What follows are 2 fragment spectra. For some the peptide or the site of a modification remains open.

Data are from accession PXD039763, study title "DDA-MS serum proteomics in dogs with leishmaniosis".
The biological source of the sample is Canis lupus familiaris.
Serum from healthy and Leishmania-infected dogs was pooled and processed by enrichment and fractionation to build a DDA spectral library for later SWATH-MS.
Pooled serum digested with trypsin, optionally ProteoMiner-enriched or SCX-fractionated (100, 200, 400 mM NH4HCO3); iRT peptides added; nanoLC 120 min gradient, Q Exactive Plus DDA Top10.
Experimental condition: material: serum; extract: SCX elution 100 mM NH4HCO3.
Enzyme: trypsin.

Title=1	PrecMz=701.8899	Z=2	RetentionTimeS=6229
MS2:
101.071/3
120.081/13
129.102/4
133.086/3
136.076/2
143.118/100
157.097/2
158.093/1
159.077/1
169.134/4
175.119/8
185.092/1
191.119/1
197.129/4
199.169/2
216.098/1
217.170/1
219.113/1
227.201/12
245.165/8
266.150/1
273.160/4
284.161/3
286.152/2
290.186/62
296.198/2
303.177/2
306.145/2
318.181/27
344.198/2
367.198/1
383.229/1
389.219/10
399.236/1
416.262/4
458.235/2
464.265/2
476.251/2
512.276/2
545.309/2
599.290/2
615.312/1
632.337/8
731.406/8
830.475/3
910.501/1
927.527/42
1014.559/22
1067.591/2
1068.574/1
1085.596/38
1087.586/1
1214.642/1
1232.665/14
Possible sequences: {"[+57.0215]-LFASPVVSELQR": "75%"}
Neutral mass: 1401.765 Da
Matched peaks:
ion	m/z
imm(Q)	101.071
imm(F)	120.081
a1	143.118
internal-SP-CO	157.097
y1-NH3	158.093
internal-AS	159.077
internal-PV-CO	169.134
y1	175.119
internal-SP	185.092
internal-FA-CO	191.119
internal-PV	197.129
internal-FA	219.113
internal-SPV-H2O	266.150
internal-SPV	284.161
y2-NH3	286.152
a2	290.186
internal-PVV	296.198
y2	303.177
internal-FAS	306.145
b2	318.181
internal-SPVV	383.229
b3	389.219
y3-NH3	399.236
y3	416.262
b4-H2O	458.235
y8++	464.265
b4	476.251
internal-PVVSE	512.276
y4	545.309
y5-NH3	615.312
y5	632.337
y6	731.406
y7	830.475
y8-NH3	910.501
y8	927.527
y9	1014.559
y10-H2O	1067.591
y10-NH3	1068.574
y10	1085.596
y11	1232.665

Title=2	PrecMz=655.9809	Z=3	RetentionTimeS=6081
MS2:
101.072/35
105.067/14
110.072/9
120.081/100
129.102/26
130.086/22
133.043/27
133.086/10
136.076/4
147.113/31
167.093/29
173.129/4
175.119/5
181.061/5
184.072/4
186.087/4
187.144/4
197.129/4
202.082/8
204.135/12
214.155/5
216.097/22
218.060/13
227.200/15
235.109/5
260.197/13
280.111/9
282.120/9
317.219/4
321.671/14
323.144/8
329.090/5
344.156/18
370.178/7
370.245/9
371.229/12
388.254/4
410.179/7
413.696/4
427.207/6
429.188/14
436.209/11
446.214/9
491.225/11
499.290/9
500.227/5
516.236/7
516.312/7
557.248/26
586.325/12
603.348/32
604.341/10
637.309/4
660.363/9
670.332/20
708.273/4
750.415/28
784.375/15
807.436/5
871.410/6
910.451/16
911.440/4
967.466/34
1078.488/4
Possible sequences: {"FSH[+57.0215]QLNSQGC[+57.0215]FSQQIK": "50%", "[+57.0215]-FSHQLNSQGC[+57.0215]FSQQIK": "35%"}
Neutral mass: 1964.921 Da
Matched peaks for the leading candidate:
ion	m/z
imm(Q)	101.072
imm(H)	110.072
imm(F)	120.081
y1-H2O	129.102
y1-NH3	130.086
imm(C(cam))	133.043
y1	147.113
internal-NS-H2O	184.072
internal-QG	186.087
internal-NS	202.082
internal-SQ	216.097
internal-GC[+57.0215]	218.060
b2	235.109
y2	260.197
internal-SH[+57.0215]	282.120
internal-H[+57.0215]Q	323.144
internal-SQQ	344.156
y3-H2O	370.245
y3-NH3	371.229
y3	388.254
internal-SH[+57.0215]Q	410.179
b7-H2O++	427.207
b3	429.188
b7++	436.209
b8-H2O++	491.225
y4-NH3	499.290
y4	516.312
b4	557.248
y5-NH3	586.325
y5	603.348
b5	670.332
y6	750.415
b6	784.375
b7	871.410
y7	910.451
y8	967.466
y9-NH3	1078.488